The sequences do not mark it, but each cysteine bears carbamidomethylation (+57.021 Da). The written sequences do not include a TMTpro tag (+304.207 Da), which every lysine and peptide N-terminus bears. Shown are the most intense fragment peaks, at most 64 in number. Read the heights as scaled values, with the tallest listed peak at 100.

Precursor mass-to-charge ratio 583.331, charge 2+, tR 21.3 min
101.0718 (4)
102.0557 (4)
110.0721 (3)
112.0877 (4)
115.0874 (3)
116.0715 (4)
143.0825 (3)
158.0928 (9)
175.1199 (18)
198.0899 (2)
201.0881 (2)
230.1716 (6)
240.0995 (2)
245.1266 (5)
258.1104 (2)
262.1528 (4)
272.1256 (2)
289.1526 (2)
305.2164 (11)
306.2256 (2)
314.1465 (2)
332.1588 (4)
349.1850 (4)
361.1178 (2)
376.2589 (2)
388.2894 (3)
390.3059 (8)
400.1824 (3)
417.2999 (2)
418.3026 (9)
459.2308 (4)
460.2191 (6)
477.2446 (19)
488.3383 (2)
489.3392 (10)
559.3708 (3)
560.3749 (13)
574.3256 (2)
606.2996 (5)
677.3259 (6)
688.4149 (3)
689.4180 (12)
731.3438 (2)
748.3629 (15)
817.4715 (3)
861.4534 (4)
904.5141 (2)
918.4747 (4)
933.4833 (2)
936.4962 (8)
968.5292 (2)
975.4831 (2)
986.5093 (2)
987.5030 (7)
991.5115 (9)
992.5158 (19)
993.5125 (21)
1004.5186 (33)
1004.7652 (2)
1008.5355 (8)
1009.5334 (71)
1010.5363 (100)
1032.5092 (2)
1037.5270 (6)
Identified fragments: imm Q = 101.07; imm E = 102.06; imm R-NH3 = 112.09; y1-NH3+ = 158.09; y1+ = 175.12; y2-NH3+ = 245.13; y2+ = 262.15; AAE internal = 272.13; whole tag = 305.22; y3-NH3+ = 332.16; y3+ = 349.19; a1+ = 390.31; AAEQ internal = 400.18; b1+ = 418.30; y4-H2O+ = 459.23; y4-NH3+ = 460.22; y4+ = 477.24; b2+ = 489.34; b3+ = 560.37; prec-H2O++ = 574.33; y6+ = 677.33; b4+ = 689.42; y7+ = 748.36; b5+ = 817.47; b6+ = 904.51
Match: IAAEQSSR
ID confidence: firm, 99%
Other contenders: -
Monoisotopic mass: 1164.6423 Da
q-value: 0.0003
Protein match: Dolichyl-diphosphooligosaccharide--protein glycosyltransferase subunit 2 (Rpn2, A2ACG7)
Location: 597-604
Taxon: Mus musculus
Neutral mass: 1164.647 Da
Residues whose order the peaks leave open: none

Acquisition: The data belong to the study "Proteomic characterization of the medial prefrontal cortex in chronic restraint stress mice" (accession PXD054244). Sample organism: Mus musculus. Experimental condition: material: medial prefrontal cortex. Protease: trypsin. Spectra were acquired on Orbitrap Fusion Lumos.